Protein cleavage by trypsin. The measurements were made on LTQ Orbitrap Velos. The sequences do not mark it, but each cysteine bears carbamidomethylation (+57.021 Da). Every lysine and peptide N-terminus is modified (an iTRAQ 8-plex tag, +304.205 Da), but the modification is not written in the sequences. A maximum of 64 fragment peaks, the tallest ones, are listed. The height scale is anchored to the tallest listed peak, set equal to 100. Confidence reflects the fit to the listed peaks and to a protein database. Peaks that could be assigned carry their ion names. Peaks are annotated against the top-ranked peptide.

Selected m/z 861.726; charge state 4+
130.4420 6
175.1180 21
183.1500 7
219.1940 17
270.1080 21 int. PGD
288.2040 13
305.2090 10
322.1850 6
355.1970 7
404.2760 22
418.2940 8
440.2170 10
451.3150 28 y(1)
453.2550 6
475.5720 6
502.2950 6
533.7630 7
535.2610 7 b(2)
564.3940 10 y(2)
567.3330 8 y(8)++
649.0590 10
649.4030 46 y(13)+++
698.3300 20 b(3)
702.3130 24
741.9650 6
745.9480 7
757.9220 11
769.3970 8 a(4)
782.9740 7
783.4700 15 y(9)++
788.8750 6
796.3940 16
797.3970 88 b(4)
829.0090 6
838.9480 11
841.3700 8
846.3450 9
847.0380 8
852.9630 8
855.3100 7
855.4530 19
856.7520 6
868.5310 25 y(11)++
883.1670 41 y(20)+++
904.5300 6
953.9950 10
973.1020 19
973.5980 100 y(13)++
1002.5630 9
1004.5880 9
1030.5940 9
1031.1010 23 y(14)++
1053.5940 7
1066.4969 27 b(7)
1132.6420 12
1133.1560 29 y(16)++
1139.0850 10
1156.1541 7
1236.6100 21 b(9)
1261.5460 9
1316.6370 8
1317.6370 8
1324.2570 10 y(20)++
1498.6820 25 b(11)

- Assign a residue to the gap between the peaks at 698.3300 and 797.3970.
  The gap equals 99.0670 and corresponds to valine (V), which has a residue mass of 99.0684.

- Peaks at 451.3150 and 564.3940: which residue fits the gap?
  The difference is 113.0790, which corresponds to leucine or isoleucine (L/I), residue mass 113.0841.

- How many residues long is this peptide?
  Peptide length = 24 residues.

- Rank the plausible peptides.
  DDYVPGDIGFDPLGLKPSDAQALK
Estimated probability: 0.99

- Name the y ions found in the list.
  y1, y2, y8, y9, y11, y13, y14, y16 and y20.

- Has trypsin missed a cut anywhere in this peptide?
  No.